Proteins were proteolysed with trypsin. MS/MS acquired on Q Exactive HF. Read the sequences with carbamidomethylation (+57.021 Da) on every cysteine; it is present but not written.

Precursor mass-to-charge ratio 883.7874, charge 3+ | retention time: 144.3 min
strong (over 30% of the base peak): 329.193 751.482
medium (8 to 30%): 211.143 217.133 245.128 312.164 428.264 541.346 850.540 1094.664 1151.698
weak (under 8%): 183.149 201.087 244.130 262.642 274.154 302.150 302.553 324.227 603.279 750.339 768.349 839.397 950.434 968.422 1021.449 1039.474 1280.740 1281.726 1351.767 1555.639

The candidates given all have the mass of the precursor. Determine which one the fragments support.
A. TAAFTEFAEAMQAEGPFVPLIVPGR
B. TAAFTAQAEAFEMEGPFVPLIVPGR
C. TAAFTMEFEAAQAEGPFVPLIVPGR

The answer is TAAFTEFAEAMQAEGPFVPLIVPGR, option A. Matched fragment ions of the b and y series: 14 for A, 9 for B and 10 for C.

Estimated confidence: very strong, 99%
Explained peaks:
- 329.19: y3
- 428.26: y4
- 541.35: y5
- 751.48: y7
- 850.54: y8
- 1094.66: y10
- 1151.70: y11
- 1280.74: y12
- 1351.77: y13
- 244.13: b3
- 768.35: b7
- 839.40: b8
- 968.42: b9
- 1039.47: b10
- 312.16: y3-NH3
- 603.28: b6-H2O
- 750.34: b7-H2O
- 950.43: b9-H2O
- 1021.45: b10-H2O
- 183.15: PL-CO internal
- 201.09: AE internal
- 211.14: PL internal
- 217.13: PF-CO internal
- 245.13: PF internal
- 302.15: GPF internal
- 324.23: PLI internal